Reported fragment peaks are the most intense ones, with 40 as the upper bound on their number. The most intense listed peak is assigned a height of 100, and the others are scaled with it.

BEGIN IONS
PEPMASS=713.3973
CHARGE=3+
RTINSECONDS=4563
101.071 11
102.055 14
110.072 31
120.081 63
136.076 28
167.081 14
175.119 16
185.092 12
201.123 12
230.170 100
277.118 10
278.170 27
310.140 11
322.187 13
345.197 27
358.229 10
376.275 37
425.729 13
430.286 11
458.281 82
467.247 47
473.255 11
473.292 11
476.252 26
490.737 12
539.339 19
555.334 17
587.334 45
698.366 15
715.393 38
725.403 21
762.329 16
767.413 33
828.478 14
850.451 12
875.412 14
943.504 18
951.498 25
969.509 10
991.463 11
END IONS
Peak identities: 376.275 = y1, 473.292 = y2, 587.334 = y3, 715.393 = y4, 828.478 = y5, 943.504 = y6, 345.197 = b1, 458.281 = b2, 555.334 = b3, 767.413 = b5, 969.509 = b7, 698.366 = y4-NH3, 850.451 = b6-H2O, 951.498 = b7-H2O, 430.286 = a2, 310.140 = internal-PPD, 101.071 = immonium Q, 230.170 = tag ion
Best hit: (tmt)-DLPPDTTLLDLQNN(-nh3)K(tmt), probability 55% / (tmt)-DLPPDTTLLDLQN(-nh3)NK(tmt), probability 15%
The site of the modification is ambiguous.
Neutral mass: 2137.170 Da

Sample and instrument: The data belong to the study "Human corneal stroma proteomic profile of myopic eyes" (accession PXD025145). The biological material was derived from Homo sapiens. Digestion was done with trypsin. Acquisition: HCD on Q Exactive.